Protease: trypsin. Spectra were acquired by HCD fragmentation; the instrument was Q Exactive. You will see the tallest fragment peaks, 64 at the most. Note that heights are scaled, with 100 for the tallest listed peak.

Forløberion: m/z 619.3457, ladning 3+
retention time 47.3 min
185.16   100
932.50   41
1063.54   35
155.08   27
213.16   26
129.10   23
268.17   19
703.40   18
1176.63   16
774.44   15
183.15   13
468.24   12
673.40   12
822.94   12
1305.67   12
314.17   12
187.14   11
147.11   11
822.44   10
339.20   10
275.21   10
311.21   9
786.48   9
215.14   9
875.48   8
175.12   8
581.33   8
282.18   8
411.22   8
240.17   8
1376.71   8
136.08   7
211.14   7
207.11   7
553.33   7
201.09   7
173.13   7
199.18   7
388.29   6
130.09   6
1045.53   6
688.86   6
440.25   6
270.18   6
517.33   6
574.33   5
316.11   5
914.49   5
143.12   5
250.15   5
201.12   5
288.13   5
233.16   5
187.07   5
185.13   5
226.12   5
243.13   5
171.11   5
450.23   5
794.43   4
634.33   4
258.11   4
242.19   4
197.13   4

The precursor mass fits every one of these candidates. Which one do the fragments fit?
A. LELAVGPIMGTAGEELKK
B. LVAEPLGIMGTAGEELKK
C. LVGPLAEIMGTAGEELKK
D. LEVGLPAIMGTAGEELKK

Best fit: C

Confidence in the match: 99%
Peak identities: a2 = 185.16, y9 = 932.50, y10 = 1063.54, internal-GP = 155.08, b2 = 213.16, y1-H2O = 129.10, internal-GPL = 268.17, y6 = 703.40, y11 = 1176.63, y7 = 774.44, internal-PL-CO = 183.15, y16 2+ iso1 = 822.94, y12 = 1305.67, internal-LAE = 314.17, y1 = 147.11, y16 2+ = 822.44, internal-GPLA = 339.20, y2 = 275.21, internal-EI-CO = 215.14, y8 = 875.48, internal-PLA = 282.18, internal-PLAE = 411.22, y13 = 1376.71, internal-PL = 211.14, internal-AE = 201.09, y3 = 388.29, y1-NH3 = 130.09, y10-H2O = 1045.53, y13 2+ = 688.86, b3 = 270.18, y4 = 517.33, internal-GEE = 316.11, y9-H2O = 914.49, internal-GE = 187.07, internal-LA = 185.13, internal-EI = 243.13, internal-AGE = 258.11, a3 = 242.19